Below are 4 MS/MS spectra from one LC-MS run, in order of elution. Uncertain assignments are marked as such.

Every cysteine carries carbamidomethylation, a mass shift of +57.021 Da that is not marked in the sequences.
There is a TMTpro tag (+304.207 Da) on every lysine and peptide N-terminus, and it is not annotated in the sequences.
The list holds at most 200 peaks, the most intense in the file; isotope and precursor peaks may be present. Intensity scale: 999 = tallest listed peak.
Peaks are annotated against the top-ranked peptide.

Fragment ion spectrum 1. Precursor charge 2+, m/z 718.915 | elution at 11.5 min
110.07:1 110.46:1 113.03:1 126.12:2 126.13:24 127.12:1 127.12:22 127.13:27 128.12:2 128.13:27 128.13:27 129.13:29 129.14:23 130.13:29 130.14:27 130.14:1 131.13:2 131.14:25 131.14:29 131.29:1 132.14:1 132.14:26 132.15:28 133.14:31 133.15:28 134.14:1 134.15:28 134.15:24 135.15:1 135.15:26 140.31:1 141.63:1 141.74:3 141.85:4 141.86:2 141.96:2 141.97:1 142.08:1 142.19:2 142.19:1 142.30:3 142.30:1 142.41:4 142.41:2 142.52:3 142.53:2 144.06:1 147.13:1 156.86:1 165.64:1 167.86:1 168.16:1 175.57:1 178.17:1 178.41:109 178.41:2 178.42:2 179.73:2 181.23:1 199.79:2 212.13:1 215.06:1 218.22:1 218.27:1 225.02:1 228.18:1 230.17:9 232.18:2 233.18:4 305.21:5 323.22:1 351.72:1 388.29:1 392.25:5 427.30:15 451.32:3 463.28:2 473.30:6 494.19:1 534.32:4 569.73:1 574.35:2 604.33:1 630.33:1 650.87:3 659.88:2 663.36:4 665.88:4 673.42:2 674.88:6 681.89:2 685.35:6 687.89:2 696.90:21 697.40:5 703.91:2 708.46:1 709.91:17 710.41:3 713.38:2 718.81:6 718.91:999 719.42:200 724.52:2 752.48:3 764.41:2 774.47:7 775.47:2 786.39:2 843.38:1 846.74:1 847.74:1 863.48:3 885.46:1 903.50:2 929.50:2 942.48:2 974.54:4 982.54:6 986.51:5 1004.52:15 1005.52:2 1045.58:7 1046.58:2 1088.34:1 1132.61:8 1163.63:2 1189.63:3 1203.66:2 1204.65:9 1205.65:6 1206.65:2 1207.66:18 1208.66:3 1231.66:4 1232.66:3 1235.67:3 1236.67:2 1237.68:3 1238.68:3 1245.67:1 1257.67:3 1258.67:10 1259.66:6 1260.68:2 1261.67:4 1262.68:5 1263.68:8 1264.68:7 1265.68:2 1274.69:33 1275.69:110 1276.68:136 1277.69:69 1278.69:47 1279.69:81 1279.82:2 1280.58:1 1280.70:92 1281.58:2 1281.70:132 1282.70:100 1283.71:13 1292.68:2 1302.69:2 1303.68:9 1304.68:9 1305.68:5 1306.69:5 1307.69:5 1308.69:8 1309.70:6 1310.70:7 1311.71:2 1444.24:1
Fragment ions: none
Sequences that fit: no confident match

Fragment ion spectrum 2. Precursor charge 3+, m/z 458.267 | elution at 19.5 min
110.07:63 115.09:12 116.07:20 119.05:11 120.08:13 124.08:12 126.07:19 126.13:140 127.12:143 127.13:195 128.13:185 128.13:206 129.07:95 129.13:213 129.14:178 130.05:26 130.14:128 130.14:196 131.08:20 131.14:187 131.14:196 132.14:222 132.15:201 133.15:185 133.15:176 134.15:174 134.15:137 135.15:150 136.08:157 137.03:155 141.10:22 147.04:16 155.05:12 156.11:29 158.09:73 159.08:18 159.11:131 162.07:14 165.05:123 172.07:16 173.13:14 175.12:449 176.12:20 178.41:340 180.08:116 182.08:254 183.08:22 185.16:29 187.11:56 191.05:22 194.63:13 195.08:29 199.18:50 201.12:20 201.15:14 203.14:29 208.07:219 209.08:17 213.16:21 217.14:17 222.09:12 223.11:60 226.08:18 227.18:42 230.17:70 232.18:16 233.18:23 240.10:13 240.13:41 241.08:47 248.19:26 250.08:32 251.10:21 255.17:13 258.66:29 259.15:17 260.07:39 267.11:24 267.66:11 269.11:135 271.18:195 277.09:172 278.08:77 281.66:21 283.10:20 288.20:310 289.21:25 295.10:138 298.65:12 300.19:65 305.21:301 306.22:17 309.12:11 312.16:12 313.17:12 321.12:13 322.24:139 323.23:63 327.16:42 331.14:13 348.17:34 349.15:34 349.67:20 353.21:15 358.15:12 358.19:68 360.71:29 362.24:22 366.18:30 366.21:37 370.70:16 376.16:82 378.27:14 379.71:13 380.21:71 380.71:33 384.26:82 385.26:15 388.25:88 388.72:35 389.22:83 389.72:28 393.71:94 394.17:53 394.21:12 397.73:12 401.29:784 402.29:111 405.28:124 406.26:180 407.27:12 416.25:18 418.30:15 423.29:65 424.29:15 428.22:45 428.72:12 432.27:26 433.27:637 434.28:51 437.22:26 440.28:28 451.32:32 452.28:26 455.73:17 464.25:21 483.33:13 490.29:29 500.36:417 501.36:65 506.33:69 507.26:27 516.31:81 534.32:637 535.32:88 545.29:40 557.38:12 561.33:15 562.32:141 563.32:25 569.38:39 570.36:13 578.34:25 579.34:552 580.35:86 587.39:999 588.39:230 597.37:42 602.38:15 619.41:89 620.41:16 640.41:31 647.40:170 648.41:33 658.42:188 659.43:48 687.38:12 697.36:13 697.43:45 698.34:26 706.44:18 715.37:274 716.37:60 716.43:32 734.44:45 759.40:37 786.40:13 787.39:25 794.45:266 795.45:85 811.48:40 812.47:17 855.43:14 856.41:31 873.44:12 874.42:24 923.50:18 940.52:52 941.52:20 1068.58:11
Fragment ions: none
Sequences that fit: unidentified

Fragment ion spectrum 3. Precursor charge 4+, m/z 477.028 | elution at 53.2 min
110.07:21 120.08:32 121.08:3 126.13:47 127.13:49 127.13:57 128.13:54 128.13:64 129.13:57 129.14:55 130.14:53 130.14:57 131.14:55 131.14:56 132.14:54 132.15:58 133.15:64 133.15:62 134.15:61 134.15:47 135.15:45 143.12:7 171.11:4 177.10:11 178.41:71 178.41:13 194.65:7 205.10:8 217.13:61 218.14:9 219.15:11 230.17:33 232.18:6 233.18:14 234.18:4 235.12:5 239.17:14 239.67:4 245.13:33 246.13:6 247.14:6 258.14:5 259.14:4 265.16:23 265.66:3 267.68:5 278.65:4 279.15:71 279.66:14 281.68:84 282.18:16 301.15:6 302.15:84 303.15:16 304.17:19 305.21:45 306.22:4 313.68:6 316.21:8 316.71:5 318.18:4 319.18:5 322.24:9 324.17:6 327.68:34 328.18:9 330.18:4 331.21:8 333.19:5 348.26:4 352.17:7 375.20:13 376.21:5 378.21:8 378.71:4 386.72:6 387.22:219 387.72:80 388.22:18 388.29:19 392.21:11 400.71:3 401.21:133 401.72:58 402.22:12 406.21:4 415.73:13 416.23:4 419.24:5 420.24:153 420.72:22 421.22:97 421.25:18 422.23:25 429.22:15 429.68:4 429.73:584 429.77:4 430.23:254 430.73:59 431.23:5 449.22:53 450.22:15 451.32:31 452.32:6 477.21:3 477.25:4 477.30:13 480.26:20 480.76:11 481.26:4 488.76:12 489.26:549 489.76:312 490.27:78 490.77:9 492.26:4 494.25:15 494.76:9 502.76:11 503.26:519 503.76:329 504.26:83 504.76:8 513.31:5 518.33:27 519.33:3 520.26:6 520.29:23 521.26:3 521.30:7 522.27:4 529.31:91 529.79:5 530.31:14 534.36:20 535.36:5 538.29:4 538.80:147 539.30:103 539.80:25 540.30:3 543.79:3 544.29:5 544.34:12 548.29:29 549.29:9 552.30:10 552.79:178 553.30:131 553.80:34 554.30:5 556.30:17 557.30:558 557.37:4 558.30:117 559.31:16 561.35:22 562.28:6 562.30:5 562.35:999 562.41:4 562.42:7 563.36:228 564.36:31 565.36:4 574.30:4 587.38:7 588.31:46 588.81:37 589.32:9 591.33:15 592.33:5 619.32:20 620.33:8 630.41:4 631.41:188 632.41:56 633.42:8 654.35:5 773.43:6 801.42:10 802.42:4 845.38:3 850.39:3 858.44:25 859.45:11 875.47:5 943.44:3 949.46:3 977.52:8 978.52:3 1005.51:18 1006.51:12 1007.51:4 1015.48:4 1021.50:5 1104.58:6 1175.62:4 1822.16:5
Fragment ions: 451.32 -> y1+ +K; 534.36 -> y2+ +T(-18.01); 267.68 -> y2++; 631.41 -> y3+ +P; 316.21 -> y3++; 420.24 -> b1+ +D; 557.30 -> b2+ +H; 279.15 -> b2++; 654.35 -> b3+ +P; 327.68 -> b3++; 801.42 -> b4+ +F; 401.21 -> b4++; 858.44 -> b5+ +G; 429.73 -> b5++; 1005.51 -> b6+ +F; 503.26 -> b6++; 1104.58 -> b7+ +V; 552.79 -> b7++; 1175.62 -> b8+ +A; 588.31 -> b8++; 392.21 -> b4-H2O++; 420.72 -> b5-H2O++; 494.25 -> b6-H2O++; 543.79 -> b7-H2O++; 529.31 -> a2+; 773.43 -> a4+; 977.52 -> a6+; 143.12 -> int. VA-CO; 171.11 -> int. VA; 177.10 -> int. FG-CO; 205.10 -> int. FG; 217.13 -> int. PF-CO; 219.15 -> int. FV-CO; 235.12 -> int. HP; 245.13 -> int. PF; 247.14 -> int. FV; 302.15 -> int. PFG; 304.17 -> int. GFV; 318.18 -> int. FVA; 352.17 -> int. FGF; 375.20 -> int. GFVA; 449.22 -> int. PFGF; 548.29 -> int. PFGFV; 619.32 -> int. PFGFVA; 110.07 -> Imm-H; 120.08 -> Imm-F; 305.21 -> tag ion; 126.13 -> reporter ion; 127.13 -> reporter ion; 127.13 -> reporter ion; 128.13 -> reporter ion; 128.13 -> reporter ion; 129.13 -> reporter ion; 129.14 -> reporter ion; 130.14 -> reporter ion; 130.14 -> reporter ion; 131.14 -> reporter ion; 131.14 -> reporter ion; 132.14 -> reporter ion; 132.15 -> reporter ion; 133.15 -> reporter ion; 133.15 -> reporter ion; 134.15 -> reporter ion; 134.15 -> reporter ion; 135.15 -> reporter ion; 121.08 -> Imm-F iso1; 218.14 -> int. PF-CO iso1; 246.13 -> int. PF iso1; 279.66 -> b2++ iso1; 303.15 -> int. PFG iso1; 306.22 -> tag ion iso1; 316.71 -> y3++ iso1; 328.18 -> b3++ iso1; 376.21 -> int. GFVA iso1; 401.72 -> b4++ iso1; 402.22 -> b4++ iso2; 421.25 -> b1+ iso1; 430.23 -> b5++ iso1; 430.73 -> b5++ iso2; 431.23 -> b5++ iso3; 450.22 -> int. PFGF iso1; 452.32 -> y1+ iso1; 494.76 -> b6-H2O++ iso1; 503.76 -> b6++ iso1; 504.26 -> b6++ iso2; 504.76 -> b6++ iso3; 530.31 -> a2+ iso1; 535.36 -> y2+ iso1; 544.29 -> b7-H2O++ iso1; 549.29 -> int. PFGFV iso1; 553.30 -> b7++ iso1; 553.80 -> b7++ iso2; 554.30 -> b7++ iso3; 558.30 -> b2+ iso1; 559.31 -> b2+ iso2; 588.81 -> b8++ iso1; 589.32 -> b8++ iso2; 620.33 -> int. PFGFVA iso1; 632.41 -> y3+ iso1; 633.42 -> y3+ iso2; 802.42 -> b4+ iso1; 859.45 -> b5+ iso1; 978.52 -> a6+ iso1; 1006.51 -> b6+ iso1; 1007.51 -> b6+ iso2
Sequences that fit: {"DHPFGFVAVPT(-18.01)K": "probable"}
Calculated monoisotopic mass: 1904.0805 Da; Matched intensity: 60%; Organism: Homo sapiens

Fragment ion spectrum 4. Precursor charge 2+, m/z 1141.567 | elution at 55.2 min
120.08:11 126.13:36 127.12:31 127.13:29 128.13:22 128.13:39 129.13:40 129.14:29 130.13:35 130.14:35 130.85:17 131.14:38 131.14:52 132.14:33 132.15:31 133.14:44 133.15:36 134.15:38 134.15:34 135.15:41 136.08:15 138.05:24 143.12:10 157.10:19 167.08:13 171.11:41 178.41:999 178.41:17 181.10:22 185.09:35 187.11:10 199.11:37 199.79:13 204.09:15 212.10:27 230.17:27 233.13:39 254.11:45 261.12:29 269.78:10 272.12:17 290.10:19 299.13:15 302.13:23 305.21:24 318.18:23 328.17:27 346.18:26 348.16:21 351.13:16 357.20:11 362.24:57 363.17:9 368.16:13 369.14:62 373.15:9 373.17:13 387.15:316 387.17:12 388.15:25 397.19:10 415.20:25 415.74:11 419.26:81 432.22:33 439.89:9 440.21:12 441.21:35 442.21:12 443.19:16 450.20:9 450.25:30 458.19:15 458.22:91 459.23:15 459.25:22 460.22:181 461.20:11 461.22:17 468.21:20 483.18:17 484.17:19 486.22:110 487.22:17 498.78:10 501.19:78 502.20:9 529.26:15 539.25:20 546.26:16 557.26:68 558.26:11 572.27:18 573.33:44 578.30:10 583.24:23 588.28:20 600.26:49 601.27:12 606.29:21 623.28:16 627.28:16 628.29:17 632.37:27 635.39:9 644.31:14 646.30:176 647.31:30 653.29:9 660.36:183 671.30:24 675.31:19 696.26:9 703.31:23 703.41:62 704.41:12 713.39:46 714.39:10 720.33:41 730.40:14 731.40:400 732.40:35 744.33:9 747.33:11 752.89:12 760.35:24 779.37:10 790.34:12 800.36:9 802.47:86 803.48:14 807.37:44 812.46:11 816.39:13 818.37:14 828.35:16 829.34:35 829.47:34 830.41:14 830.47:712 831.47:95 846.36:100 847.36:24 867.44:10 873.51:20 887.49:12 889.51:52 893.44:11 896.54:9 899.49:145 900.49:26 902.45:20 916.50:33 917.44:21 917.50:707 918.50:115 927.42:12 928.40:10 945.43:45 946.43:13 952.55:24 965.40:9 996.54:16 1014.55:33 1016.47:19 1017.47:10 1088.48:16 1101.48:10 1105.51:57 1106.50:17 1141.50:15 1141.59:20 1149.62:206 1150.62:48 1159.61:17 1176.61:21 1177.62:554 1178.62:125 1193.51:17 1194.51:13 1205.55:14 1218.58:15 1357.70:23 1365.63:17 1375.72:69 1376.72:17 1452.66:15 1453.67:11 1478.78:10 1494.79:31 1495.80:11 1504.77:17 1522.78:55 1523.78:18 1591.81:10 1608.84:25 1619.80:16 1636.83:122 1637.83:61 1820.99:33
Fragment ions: 646.30 -> y7+; 760.35 -> y8+ +N; 1105.51 -> y11+ +PTF; 1365.63 -> y13+ +PY; 1452.66 -> y14+ +S; 362.24 -> b1+ +G; 419.26 -> b2+ +G; 573.33 -> b4+ +PG; 660.36 -> b5+ +S; 731.40 -> b6+ +A; 830.47 -> b7+ +V; 917.50 -> b8+ +S; 1014.55 -> b9+ +P; 1177.62 -> b10+ +Y; 1375.72 -> b12+ +PT; 1522.78 -> b13+ +F; 1636.83 -> b14+ +N; 628.29 -> y7-H2O+; 1088.48 -> y11-NH3+; 713.39 -> b6-H2O+; 812.46 -> b7-H2O+; 899.49 -> b8-H2O+; 996.54 -> b9-H2O+; 1159.61 -> b10-H2O+; 1357.70 -> b12-H2O+; 1504.77 -> b13-H2O+; 1619.80 -> b14-NH3+; 632.37 -> a5+; 703.41 -> a6+; 802.47 -> a7+; 889.51 -> a8+; 1149.62 -> a10+; 1494.79 -> a13+; 1608.84 -> a14+; 143.12 -> int. AV-CO; 157.10 -> int. SP-CO; 167.08 -> int. SP-H2O; 171.11 -> int. AV; 181.10 -> int. PT-H2O; 185.09 -> int. SP; 187.11 -> int. VS; 199.11 -> int. PT; 212.10 -> int. NP; 233.13 -> int. PY-CO; 254.11 -> int. PSS-H2O; 261.12 -> int. PY; 272.12 -> int. PSS; 290.10 -> int. SSD; 299.13 -> int. NPS; 302.13 -> int. SDV; 328.17 -> int. PTF-H2O; 346.18 -> int. PTF; 348.16 -> int. SPY; 363.17 -> int. TFN; 373.17 -> int. SDVA; 387.15 -> int. PSSD; 459.23 -> int. PYPT; 460.22 -> int. PTFN; 486.22 -> int. PSSDV; 557.26 -> int. PSSDVA; 606.29 -> int. PYPTF; 644.31 -> int. PTFNPS; 720.33 -> int. PYPTFN; 120.08 -> Imm-F; 136.08 -> Imm-Y; 305.21 -> tag ion; 126.13 -> reporter ion; 127.12 -> reporter ion; 127.13 -> reporter ion; 128.13 -> reporter ion; 128.13 -> reporter ion; 129.13 -> reporter ion; 129.14 -> reporter ion; 130.13 -> reporter ion; 130.14 -> reporter ion; 131.14 -> reporter ion; 131.14 -> reporter ion; 132.14 -> reporter ion; 132.15 -> reporter ion; 133.14 -> reporter ion; 133.15 -> reporter ion; 134.15 -> reporter ion; 134.15 -> reporter ion; 135.15 -> reporter ion; 388.15 -> int. PSSD iso1; 461.22 -> int. PTFN iso1; 487.22 -> int. PSSDV iso1; 558.26 -> int. PSSDVA iso1; 647.31 -> y7+ iso1; 704.41 -> a6+ iso1; 714.39 -> b6-H2O+ iso1; 732.40 -> b6+ iso1; 803.48 -> a7+ iso1; 831.47 -> b7+ iso1; 900.49 -> b8-H2O+ iso1; 918.50 -> b8+ iso1; 1150.62 -> a10+ iso1; 1178.62 -> b10+ iso1; 1376.72 -> b12+ iso1; 1453.67 -> y14+ iso1; 1495.80 -> a13+ iso1; 1523.78 -> b13+ iso1; 1637.83 -> b14+ iso1
Sequences that fit: {"GGPGSAVSPYPTFNPSSDVAA": "secure"}
Calculated monoisotopic mass: 2281.1187 Da; Matched intensity: 70%; Organism: Homo sapiens

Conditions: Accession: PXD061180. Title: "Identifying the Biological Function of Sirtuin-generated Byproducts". This sample is of Homo sapiens origin. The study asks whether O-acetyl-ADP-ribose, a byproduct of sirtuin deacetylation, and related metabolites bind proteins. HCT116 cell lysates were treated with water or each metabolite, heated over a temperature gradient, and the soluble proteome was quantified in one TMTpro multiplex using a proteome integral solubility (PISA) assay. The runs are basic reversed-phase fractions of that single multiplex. The sample: strain: HCT116; material: cell lysate; extract: soluble fraction after 48-58 °C heat gradient; multiplexed treatments: water control, O-acetyl-ADP-ribose, ADP-ribose, nicotinamide, NAD, AMP (1 mM each). Protease used: trypsin. Spectra from Orbitrap Fusion Lumos, fragmentation method HCD.